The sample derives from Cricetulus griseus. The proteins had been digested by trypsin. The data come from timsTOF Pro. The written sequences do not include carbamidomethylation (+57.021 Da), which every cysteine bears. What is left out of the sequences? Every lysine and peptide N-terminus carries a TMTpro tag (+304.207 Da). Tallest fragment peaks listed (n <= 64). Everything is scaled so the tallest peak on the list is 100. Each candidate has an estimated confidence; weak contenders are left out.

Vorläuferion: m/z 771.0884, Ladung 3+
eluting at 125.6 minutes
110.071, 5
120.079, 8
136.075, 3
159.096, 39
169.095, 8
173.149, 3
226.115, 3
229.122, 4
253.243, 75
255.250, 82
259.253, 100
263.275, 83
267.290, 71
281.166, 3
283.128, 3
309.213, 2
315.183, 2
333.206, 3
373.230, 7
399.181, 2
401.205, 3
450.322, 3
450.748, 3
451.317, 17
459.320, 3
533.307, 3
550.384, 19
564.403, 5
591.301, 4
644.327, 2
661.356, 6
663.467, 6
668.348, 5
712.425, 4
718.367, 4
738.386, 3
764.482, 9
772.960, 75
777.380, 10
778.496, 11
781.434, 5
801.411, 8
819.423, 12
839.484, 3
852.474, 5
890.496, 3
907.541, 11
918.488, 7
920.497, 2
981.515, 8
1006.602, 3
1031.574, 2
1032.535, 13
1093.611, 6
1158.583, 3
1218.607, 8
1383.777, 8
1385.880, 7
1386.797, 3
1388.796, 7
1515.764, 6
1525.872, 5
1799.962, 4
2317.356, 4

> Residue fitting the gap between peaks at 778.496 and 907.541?
The peaks are 129.045 apart, matching glutamate (E) with residue mass 129.043.

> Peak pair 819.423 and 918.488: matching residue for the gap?
The match is valine (V): gap 99.065, residue mass 99.068.

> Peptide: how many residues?
Number of residues: 15.

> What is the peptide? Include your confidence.
NNQGTVNWSVEDIVK
ID confidence: 99%
Other contenders: none found

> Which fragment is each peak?
451.317 y1+ | 550.384 y2+ | 644.327 b3-NH3+ | 661.356 b3+ | 663.467 y3+ | 718.367 b4+ | 778.496 y4+ | 801.411 b5-H2O+ | 819.423 b5+ | 890.496 y5-NH3+ | 907.541 y5+ | 918.488 b6+ | 1006.602 y6+ | 1032.535 b7+ | 1218.607 b8+

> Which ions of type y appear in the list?
y1, y2, y3, y4, y5 and y6.